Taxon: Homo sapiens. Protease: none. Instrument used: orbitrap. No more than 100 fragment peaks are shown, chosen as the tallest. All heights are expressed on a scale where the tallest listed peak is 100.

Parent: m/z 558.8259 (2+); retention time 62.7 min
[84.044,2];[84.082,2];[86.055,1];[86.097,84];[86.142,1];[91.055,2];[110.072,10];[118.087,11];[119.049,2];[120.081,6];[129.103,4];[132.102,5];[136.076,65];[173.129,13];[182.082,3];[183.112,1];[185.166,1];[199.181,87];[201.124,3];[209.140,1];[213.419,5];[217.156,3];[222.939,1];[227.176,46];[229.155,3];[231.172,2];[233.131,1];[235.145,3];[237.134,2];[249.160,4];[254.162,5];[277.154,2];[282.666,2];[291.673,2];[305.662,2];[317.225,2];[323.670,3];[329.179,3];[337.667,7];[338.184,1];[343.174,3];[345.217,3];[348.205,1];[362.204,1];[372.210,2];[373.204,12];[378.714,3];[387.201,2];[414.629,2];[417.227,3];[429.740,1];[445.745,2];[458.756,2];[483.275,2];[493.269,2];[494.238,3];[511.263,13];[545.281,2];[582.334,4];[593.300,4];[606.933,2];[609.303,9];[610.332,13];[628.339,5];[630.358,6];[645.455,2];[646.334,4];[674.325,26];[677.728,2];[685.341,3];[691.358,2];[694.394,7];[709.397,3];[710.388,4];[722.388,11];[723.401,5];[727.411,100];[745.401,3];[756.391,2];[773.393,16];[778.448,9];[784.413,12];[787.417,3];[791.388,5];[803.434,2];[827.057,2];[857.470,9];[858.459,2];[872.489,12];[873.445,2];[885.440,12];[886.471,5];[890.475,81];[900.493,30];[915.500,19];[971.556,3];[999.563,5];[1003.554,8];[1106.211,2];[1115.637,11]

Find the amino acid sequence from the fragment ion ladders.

In neutral form, the 2+ precursor at m/z 558.8259 has a mass of 1115.637 Da.

Reading from the C-terminal end, the y series starts at water plus a proton (19.018):
y1 118.087: +99.069 = V
y2 217.156: +99.069 = V
y? 630.358: +413.202 = a gap, not read here
y? 727.411: +97.053 = P
y? 890.475: +163.064 = Y
y? 1003.554: +113.079 = L/I
From: last y ion; to: whole peptide (MH+); difference: 113.09 = L/I

b fragments, read from the N-terminus, starting with one proton (1.007):
b2 227.176: +226.169 = a mass that would fit L/I + L/I
b? 900.493: +673.317 = a gap, not read here
b? 999.563: +99.070 = V
Subtracting water and the last b ion from MH+: 99.07 = V

Reading, N- to C-terminus: LLYP(413.202 Da)VV (unresolved stretches are given as masses). L = Leu or Ile.

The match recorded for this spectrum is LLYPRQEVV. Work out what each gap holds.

413.202 Da is RQE, whose residues add up to 413.202.
Calculated mass 1115.634 Da; observed 1115.637 Da.

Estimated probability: 99%
Fragment matches:
118.087: y1 +V
217.156: y2 +V
630.358: y5 +RQE
727.411: y6 +P
890.475: y7 +Y
445.745: y7^2
1003.554: y8 +L
227.176: b2 +LL
900.493: b7
999.563: b8 +V
709.397: y6-H2O
710.388: y6-NH3
873.445: y7-NH3
199.181: a2
249.160: LY-CO internal
254.162: PR internal
277.154: LY internal
417.227: YPR internal
511.263: PRQE internal
545.281: YPRQ internal
610.332: PRQEV internal
84.044: imm. E-H2O
86.097: imm. L/I
136.076: imm. Y